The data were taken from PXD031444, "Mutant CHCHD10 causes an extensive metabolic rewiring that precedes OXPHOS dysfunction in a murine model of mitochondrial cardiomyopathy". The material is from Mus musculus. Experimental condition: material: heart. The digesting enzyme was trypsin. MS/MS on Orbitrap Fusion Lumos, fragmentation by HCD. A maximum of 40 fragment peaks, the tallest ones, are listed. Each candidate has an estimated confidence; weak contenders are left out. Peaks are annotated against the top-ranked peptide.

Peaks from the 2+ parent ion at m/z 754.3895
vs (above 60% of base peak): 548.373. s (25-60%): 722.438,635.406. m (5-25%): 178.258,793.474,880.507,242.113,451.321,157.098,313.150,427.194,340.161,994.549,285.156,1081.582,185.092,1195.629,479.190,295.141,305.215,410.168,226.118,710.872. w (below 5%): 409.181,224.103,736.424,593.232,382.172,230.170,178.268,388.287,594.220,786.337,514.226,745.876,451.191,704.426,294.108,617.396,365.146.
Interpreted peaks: 451.321 y1, 548.373 y2, 635.406 y3, 722.438 y4, 793.474 y5, 880.507 y6, 994.549 y7, 1081.582 y8, 1195.629 y9, 710.872 y12++, 185.092 b2, 242.113 b3, 313.150 b4, 427.194 b5, 514.226 b6, 786.337 b9, 617.396 y3-H2O, 704.426 y4-H2O, 224.103 b3-H2O, 295.141 b4-H2O, 409.181 b5-H2O, 410.168 b5-NH3, 157.098 a2, 285.156 a4, 745.876 parent-NH3++, 226.118 int(PGA), 340.161 int(PGAN), 305.215 intact tag
Best match: SPGANSNSASSPK(tmtpro)
P(correct): 99%
Next best: none
Mods: a TMTpro tag on K13
Calculated mass: 1506.7599 Da
Precursor mass error: +3.0 ppm
Share of listed intensity explained: 85%
Source protein: Nascent polypeptide-associated complex subunit alpha, muscle-specific form (Naca, P70670)
Location: 1807-1819
Taxon: Mus musculus
Precursor neutral mass: 1506.764 Da
Order taken from the database: none